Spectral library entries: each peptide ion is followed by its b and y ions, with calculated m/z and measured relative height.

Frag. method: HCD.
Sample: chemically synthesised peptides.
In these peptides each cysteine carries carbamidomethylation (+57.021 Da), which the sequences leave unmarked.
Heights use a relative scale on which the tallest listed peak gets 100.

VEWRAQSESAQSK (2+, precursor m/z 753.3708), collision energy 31
(147.1128,25.0) "y1"
(234.1448,75.0) "y2"
(520.2725,12.5) "y5"
(639.3153,100.0) "y11++"
(770.3944,12.5) "b6"
(986.4690,25.0) "b8"
(1073.5011,12.5) "b9"
(1144.5382,50.0) "b10"
(1272.5967,50.0) "b11"

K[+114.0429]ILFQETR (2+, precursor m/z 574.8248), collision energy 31
(175.1190,3.0) "y1"
(276.1666,11.0) "y2"
(356.2292,8.0) "b2"
(405.2092,5.0) "y3"
(469.3133,8.0) "b3"
(533.2678,12.0) "y4"
(616.3817,2.0) "b4"
(680.3362,38.0) "y5"
(793.4203,100.0) "y6"
(873.4828,1.0) "b6"
(906.5043,17.0) "y7"

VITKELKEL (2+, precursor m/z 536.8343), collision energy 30
(132.1019,17.0) "y1"
(213.1598,51.0) "b2"
(261.1445,8.0) "y2"
(314.2074,5.0) "b3"
(380.2342,5.0) "y6++"
(389.2395,15.0) "y3"
(430.7580,56.0) "y7++"
(442.3024,5.0) "b4"
(471.2870,38.0) "b8++"
(487.3000,49.0) "y8++"
(502.3235,11.0) "y4"
(571.3450,10.0) "b5"
(631.3661,15.0) "y5"
(684.4291,21.0) "b6"
(759.4611,20.0) "y6"
(812.5240,7.0) "b7"
(860.5088,100.0) "y7"
(941.5666,2.0) "b8"

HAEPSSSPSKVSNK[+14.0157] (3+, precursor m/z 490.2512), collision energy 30
(161.1284,9.0) "y1"
(209.1033,52.0) "b2"
(261.6190,4.0) "b5++"
(275.1714,5.0) "y2"
(295.1870,8.0) "y5++"
(338.1459,38.0) "b3"
(338.7030,4.0) "y6++"
(362.2034,25.0) "y3"
(387.2294,92.0) "y7++"
(430.7455,18.0) "y8++"
(435.1987,1.0) "b4"
(461.2718,50.0) "y4"
(474.2614,8.0) "y9++"
(517.7775,9.0) "y10++"
(522.2307,12.0) "b5"
(554.2751,4.0) "b11++"
(566.3038,100.0) "y11++"
(589.3668,26.0) "y5"
(609.2627,19.0) "b6"
(630.8251,18.0) "y12++"
(654.8126,3.0) "b13++"
(666.3437,26.0) "y13++"
(676.3988,48.0) "y6"
(696.2947,34.0) "b7"
(773.4516,77.0) "y7"
(860.4836,10.0) "y8"
(880.3795,7.0) "b9"
(947.5156,9.0) "y9"
(1034.5476,9.0) "y10"
(1131.6005,7.0) "y11"

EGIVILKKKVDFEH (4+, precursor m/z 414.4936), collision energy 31
(156.0768,100.0) "y1"
(285.1194,7.0) "y2"
(323.6452,2.0) "y5++"
(344.1942,3.0) "y8+++"
(381.8889,24.0) "y9+++"
(387.6927,3.0) "y6++"
(419.5836,72.0) "y10+++"
(432.1878,14.0) "y3"
(451.7402,16.0) "y7++"
(452.6064,79.0) "y11+++"
(490.3011,5.0) "y12+++"
(509.3082,10.0) "y13+++"
(515.7877,51.0) "y8++"
(547.2147,15.0) "y4"
(572.3297,99.0) "y9++"
(628.8717,40.0) "y10++"
(646.2831,13.0) "y5"
(678.4059,21.0) "y11++"
(774.3781,15.0) "y6"
(902.4730,16.0) "y7"
(1030.5680,3.0) "y8"
(1143.6521,1.0) "y9"

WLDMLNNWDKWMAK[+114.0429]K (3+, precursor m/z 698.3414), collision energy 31
(147.1128,7.0) "y1"
(300.1707,14.0) "b2"
(389.2507,9.0) "y2"
(415.1976,6.0) "b3"
(453.2549,4.0) "y6++"
(460.2878,11.0) "y3"
(591.3283,12.0) "y4"
(603.8080,2.0) "y8++"
(659.3221,2.0) "b5"
(660.8295,4.0) "y9++"
(717.8510,13.0) "y10++"
(774.3930,21.0) "y11++"
(777.4076,13.0) "y5"
(839.9133,19.0) "y12++"
(897.4267,100.0) "y13++"
(905.5026,7.0) "y6"
(953.9688,36.0) "y14++"
(973.9556,3.0) "b14++"
(1020.5295,6.0) "y7"
(1206.6088,2.0) "y8"
(1320.6517,2.0) "y9"
(1434.6947,2.0) "y10"

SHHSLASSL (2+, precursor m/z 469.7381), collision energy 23
(132.1019,46.0) "y1"
(219.1339,100.0) "y2"
(225.0982,10.0) "b2"
(281.6403,4.0) "b5++"
(306.1660,28.0) "y3"
(317.1588,21.0) "b6++"
(360.6748,33.0) "b7++"
(362.1571,12.0) "b3"
(377.2031,8.0) "y4"
(404.1908,81.0) "b8++"
(449.1891,10.0) "b4"
(562.2732,25.0) "b5"
(633.3104,88.0) "b6"
(714.3781,7.0) "y7"
(720.3423,59.0) "b7"
(807.3744,32.0) "b8"

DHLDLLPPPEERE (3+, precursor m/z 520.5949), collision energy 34
(148.0604,9.0) "y1"
(253.0931,25.0) "b2"
(304.1616,7.0) "y2"
(330.1534,17.0) "y5++"
(366.1772,19.0) "b3"
(378.6798,88.0) "y6++"
(427.2061,71.0) "y7++"
(433.2041,17.0) "y3"
(481.2041,62.0) "b4"
(562.2467,7.0) "y4"
(594.2882,100.0) "b5"
(659.2995,96.0) "y5"
(707.3723,71.0) "b6"
(756.3522,86.0) "y6"
(804.4250,1.0) "b7"
(853.4050,31.0) "y7"

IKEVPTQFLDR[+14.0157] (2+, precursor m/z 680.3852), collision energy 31
(189.1346,12.0) "y1"
(242.1863,14.0) "b2"
(371.2289,17.0) "b3"
(445.7402,5.0) "y7++"
(470.2973,11.0) "b4"
(495.2744,3.0) "y8++"
(564.3140,1.0) "y4"
(623.8431,15.0) "y10++"
(692.3726,2.0) "y5"
(793.4203,4.0) "y6"
(890.4730,100.0) "y7"
(989.5414,17.0) "y8"
(1118.5841,38.0) "y9"

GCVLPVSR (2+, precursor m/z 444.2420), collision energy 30
(175.1190,7.0) "y1"
(218.0594,63.0) "b2"
(229.6397,6.0) "y4++"
(262.1510,3.0) "y2"
(317.1278,29.0) "b3"
(361.2194,2.0) "y3"
(458.2722,100.0) "y4"
(571.3562,59.0) "y5"
(670.4246,62.0) "y6"

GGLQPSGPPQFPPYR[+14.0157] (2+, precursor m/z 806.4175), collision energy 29
(189.1346,6.0) "y1"
(228.1343,27.0) "b3"
(356.1928,13.0) "b4"
(449.2507,5.0) "y3"
(453.2456,3.0) "b5"
(508.2716,20.0) "y8++"
(536.7823,6.0) "y9++"
(540.2776,3.0) "b6"
(546.3035,44.0) "y4"
(580.2984,3.0) "y10++"
(597.2991,7.0) "b7"
(628.8248,79.0) "y11++"
(692.8541,1.0) "y12++"
(693.3719,10.0) "y5"
(694.3519,4.0) "b8"
(918.4832,14.0) "y7"
(919.4632,4.0) "b10"
(1015.5359,28.0) "y8"
(1066.5316,5.0) "b11"
(1072.5575,17.0) "y9"
(1159.5895,12.0) "y10"
(1256.6422,100.0) "y11"